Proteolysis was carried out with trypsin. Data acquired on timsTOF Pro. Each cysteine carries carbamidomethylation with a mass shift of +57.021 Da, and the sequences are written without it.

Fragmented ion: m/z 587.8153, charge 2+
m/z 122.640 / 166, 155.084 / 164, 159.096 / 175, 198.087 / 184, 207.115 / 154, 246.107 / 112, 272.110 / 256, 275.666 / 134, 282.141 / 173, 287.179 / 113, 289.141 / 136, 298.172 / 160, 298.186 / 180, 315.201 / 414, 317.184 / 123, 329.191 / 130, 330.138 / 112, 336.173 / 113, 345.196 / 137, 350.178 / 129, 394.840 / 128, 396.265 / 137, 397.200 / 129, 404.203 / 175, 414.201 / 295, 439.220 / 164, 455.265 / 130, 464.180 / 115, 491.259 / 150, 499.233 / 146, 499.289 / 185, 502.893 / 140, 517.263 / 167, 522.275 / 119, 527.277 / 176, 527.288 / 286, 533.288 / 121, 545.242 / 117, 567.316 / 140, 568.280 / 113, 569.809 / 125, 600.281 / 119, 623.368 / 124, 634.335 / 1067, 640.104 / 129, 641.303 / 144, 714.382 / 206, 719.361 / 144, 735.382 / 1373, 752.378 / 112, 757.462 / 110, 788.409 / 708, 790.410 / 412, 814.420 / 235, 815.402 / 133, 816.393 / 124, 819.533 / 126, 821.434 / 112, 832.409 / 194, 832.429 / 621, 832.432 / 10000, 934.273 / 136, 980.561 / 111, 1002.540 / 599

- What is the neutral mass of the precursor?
  1173.616 Da, from (m/z − 1.00728) × 2.

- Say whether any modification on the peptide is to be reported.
  None to report.

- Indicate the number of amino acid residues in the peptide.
  Number of residues: 11.

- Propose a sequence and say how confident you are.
  ATGIPTTNLMR
Confidence in the match: 99%

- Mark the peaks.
  533.29 = y(4), 634.34 = y(5), 735.38 = y(6), 832.43 = y(7), 1002.54 = y(9), 814.42 = y(7)-H2O, 815.40 = y(7)-NH3, 155.08 = b(2)-H2O, 414.20 = internal PTTN

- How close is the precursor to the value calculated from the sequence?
  Theoretical m/z = 587.8161, thus error = -1.3 ppm.

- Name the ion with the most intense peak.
  The peak at m/z 832.432 is y(7): the last 7 residues (PTTNLMR), charge 1+.

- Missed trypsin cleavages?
  No.

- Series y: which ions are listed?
  y4, y5, y6, y7 and y9.